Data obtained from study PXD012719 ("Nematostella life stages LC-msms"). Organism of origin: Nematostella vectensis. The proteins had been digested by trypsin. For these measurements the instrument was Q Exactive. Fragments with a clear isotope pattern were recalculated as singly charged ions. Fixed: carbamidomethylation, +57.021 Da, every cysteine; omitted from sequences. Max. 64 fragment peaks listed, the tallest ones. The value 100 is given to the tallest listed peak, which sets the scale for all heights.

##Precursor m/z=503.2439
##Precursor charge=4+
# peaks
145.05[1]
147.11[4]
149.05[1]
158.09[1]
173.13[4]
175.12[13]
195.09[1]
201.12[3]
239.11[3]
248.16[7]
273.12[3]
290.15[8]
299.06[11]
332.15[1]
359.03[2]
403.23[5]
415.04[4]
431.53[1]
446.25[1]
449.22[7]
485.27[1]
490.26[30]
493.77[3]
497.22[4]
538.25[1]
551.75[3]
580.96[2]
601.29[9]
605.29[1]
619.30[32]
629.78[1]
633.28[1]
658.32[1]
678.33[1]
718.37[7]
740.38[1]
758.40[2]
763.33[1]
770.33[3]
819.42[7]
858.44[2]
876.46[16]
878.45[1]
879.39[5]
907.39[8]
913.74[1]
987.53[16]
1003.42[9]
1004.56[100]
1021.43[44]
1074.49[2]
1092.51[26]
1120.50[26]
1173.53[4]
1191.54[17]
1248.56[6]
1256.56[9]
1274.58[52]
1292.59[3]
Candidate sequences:
1. HTQEHHHNVATVESLDR (very high)
Modifications: none | Calculated mass: 2008.9463 Da | Intensity explained: 61% | Observed mass: 2008.946 Da
Peaks accounted for: {"y1-NH3": 158.09, "int. TV-CO": 173.13, "y1": 175.12, "int. TV": 201.12, "b2": 239.11, "y2-NH3": 273.12, "y2": 290.15, "y3": 403.23, "b11+++": 431.53, "y4": 490.26, "b9-H2O++": 551.75, "y5-H2O": 601.29, "y5": 619.30, "b5": 633.28, "y6": 718.37, "b6": 770.33, "y7": 819.42, "a7": 879.39, "b7": 907.39, "b8-H2O": 1003.42, "b8": 1021.43, "a9": 1092.51, "b9": 1120.50, "b10-H2O": 1173.53, "b10": 1191.54, "b11-H2O": 1274.58, "b11": 1292.59}